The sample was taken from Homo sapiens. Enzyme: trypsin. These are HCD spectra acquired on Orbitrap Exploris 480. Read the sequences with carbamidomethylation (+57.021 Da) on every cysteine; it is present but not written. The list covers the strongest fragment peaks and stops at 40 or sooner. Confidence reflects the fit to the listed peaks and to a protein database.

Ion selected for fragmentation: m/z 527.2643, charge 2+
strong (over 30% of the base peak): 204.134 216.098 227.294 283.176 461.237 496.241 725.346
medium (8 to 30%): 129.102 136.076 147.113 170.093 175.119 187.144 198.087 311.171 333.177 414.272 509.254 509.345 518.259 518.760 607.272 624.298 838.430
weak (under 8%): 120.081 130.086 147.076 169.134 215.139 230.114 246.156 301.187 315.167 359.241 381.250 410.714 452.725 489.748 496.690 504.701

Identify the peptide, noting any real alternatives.
GGTLTQYEGK (confident)

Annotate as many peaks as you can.
725.346 y6, 461.237 y8-H2O(2+), 204.134 y2, 496.241 y4, 216.098 b3, 838.430 y7, 198.087 b3-H2O, 624.298 y5, 311.171 b4-H2O, 187.144 internal-TL-CO, 333.177 y3, 129.102 y1-H2O, 607.272 y5-NH3, 147.113 y1, 518.259 precursor-H2O(2+), 136.076 immonium Y, 130.086 y1-NH3, 230.114 internal-TQ, 315.167 y3-H2O, 489.748 y9-H2O(2+), 215.139 internal-TL, 410.714 y7-H2O(2+)

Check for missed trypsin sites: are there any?
There are none.

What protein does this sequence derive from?
UTP--glucose-1-phosphate uridylyltransferase (UGP2, Q16851), residues 292 to 301.

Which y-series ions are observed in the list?
y1, y2, y3, y4, y5, y6 and y7.

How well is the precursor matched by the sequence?
From the calculated m/z, 527.2642, an error of +0.2 ppm follows.